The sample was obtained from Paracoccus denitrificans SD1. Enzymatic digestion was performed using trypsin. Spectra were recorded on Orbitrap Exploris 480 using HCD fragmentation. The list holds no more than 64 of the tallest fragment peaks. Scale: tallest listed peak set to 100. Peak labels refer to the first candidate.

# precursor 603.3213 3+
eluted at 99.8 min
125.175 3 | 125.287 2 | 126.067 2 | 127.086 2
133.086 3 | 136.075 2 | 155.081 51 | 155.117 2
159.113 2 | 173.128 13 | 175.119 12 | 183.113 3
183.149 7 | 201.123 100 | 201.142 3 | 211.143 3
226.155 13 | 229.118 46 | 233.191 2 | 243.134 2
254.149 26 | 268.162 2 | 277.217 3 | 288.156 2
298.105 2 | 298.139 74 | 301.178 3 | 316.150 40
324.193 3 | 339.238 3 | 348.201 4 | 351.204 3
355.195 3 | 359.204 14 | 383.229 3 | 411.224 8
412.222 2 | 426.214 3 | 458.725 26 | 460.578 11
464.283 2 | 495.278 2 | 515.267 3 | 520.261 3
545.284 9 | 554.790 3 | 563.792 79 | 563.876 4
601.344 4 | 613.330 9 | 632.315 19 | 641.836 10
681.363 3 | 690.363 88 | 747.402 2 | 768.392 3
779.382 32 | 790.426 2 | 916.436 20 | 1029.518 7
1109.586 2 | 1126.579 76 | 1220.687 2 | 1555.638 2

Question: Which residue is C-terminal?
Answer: Arginine [R].

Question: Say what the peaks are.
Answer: [(175.119, "y1 +R"), (359.204, "y3 +PS"), (545.284, "y4 +W"), (632.315, "y5 +S"), (779.382, "y6 +F"), (916.436, "y7 +H"), (458.725, "y7 2+"), (1029.518, "y8 +L"), (515.267, "y8 2+"), (1126.579, "y9 +P"), (563.792, "y9 2+"), (613.330, "y10 2+ +V"), (641.836, "y11 2+ +G"), (690.363, "y12 2+ +P"), (790.426, "y14 2+ +SL"), (229.118, "b2 +DL"), (316.150, "b3 +S"), (554.790, "y9-H2O 2+"), (681.363, "y12-H2O 2+"), (298.139, "b3-H2O"), (411.224, "b4-H2O"), (201.123, "a2"), (288.156, "a3"), (127.086, "internal-PG-CO"), (155.081, "internal-PG"), (183.149, "internal-LP-CO"), (211.143, "internal-LP"), (254.149, "internal-PGV"), (348.201, "internal-PLH"), (351.204, "internal-PGVP"), (355.195, "internal-SLPG"), (464.283, "internal-PGVPL"), (601.344, "internal-PGVPLH")]

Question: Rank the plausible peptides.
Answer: DLSLPGVPLHFSWPSR, 99%

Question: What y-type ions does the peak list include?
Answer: y1, y3, y4, y5, y6, y7, y8, y9, y10, y11, y12 and y14.

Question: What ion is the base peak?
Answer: The peak at m/z 201.123 is a2: the first 2 residues (DL), charge 1+, minus CO.

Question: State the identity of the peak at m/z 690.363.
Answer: The identity of the m/z 690.363 peak is y12 2+: the last 12 residues (PGVPLHFSWPSR), charge 2+.